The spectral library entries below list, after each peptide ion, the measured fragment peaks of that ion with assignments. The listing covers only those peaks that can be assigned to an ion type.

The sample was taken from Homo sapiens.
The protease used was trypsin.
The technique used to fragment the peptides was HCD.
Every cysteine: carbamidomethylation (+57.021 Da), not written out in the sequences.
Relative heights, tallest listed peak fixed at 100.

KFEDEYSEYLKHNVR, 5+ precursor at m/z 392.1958
(102.055,17%) immonium E
(120.081,14%) immonium F
(136.076,100%) immonium Y
(175.119,9%) y1
(189.087,14%) internal-SE-CO
(217.082,15%) internal-SE
(251.103,8%) internal-YS
(263.148,6%) y4^2
(276.170,7%) b2
(327.197,7%) y5^2
(380.147,5%) internal-EYS
(382.540,8%) y9^3
(383.738,8%) y6^2
(388.232,8%) y3
(405.210,6%) b3
(465.270,28%) y7^2
(520.240,16%) b4
(520.785,7%) y8-H2O^2
(525.289,29%) y4
(529.789,8%) y8^2
(573.306,23%) y9^2
(653.384,16%) y5
Conf.: 99%